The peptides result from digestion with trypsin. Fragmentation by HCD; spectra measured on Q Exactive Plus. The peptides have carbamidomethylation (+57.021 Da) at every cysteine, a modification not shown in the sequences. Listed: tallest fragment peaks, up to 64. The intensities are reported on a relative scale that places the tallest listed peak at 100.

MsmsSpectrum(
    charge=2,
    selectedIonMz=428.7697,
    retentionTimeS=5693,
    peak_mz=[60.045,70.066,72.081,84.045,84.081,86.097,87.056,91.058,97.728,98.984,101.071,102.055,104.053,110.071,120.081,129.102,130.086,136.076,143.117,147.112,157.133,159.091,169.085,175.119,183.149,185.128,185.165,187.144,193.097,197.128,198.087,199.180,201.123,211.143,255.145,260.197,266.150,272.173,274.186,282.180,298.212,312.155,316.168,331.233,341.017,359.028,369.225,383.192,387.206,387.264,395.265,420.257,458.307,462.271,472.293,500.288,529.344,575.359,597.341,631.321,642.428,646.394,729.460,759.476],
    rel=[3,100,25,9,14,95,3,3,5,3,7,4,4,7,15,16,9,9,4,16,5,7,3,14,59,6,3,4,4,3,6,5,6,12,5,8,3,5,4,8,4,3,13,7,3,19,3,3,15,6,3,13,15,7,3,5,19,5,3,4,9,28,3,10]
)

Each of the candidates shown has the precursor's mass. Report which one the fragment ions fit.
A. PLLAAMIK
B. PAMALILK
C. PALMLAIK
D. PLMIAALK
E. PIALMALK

Answer: E
Matched b and y fragment ions: 8 for A, 4 for B, 7 for C, 7 for D and 11 for E.

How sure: confident
Marked peaks: 147.112 = y1, 260.197 = y2, 331.233 = y3, 462.271 = y4, 575.359 = y5, 646.394 = y6, 759.476 = y7, 211.143 = b2, 282.180 = b3, 395.265 = b4, 597.341 = b6, 129.102 = y1-H2O, 130.086 = y1-NH3, 183.149 = a2, 420.257 = prec-NH3²⁺, 157.133 = int IA-CO, 185.128 = int IA, 298.212 = int IAL, 316.168 = int ALM, 387.206 = int ALMA, 70.066 = P immonium, 84.081 = K-NH3 immonium, 86.097 = L/I immonium, 104.053 = M immonium